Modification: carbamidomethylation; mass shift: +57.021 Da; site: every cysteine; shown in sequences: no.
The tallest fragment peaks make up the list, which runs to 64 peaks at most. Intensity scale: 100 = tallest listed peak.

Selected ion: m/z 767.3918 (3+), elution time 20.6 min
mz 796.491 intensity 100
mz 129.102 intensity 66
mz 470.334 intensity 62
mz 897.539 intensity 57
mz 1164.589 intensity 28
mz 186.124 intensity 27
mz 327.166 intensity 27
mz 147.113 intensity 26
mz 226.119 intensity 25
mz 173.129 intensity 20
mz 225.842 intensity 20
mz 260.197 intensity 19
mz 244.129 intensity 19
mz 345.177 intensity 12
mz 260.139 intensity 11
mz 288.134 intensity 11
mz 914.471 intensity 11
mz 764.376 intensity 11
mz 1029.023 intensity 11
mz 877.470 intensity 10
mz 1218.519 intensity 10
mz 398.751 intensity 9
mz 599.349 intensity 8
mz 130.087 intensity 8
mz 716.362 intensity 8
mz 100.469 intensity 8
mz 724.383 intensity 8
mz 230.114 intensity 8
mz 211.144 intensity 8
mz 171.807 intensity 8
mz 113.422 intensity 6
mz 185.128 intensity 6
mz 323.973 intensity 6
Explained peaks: 147.113 is y1, 260.197 is y2, 470.334 is y4, 796.491 is y7, 398.751 is y7++, 897.539 is y8, 599.349 is y11++, 914.471 is y16++, 1029.023 is y18++, 244.129 is b2, 345.177 is b3, 716.362 is b6, 1218.519 is b10, 129.102 is y1-H2O, 130.087 is y1-NH3, 226.119 is b2-H2O, 327.166 is b3-H2O, 186.124 is internal GK, 211.144 is internal PL, 230.114 is internal TQ
Top candidate: (carb)-SITQKDEEEDGKTPTQPLLK
Certainty: 90%
Close rivals: nothing close
PTMs: carbamylation on the N-terminus; Molecular formula: C97H162N26O38; Theoretical neutral mass: 2299.1543 Da; Protein: Solute carrier family 12 member 2 (Slc12a2, P55012); Position in protein: 965-984; Taxon: Mus musculus; Precursor neutral mass: 2299.154 Da

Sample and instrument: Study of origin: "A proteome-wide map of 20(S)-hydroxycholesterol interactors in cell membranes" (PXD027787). The material is from Mus musculus. Conditions of this sample: strain: NIH3T3; material: cell lysate; extract: biotinylated 20(S)-hydroxycholesterol probe pulldown. Digestion was done with trypsin. Fragmentation: HCD.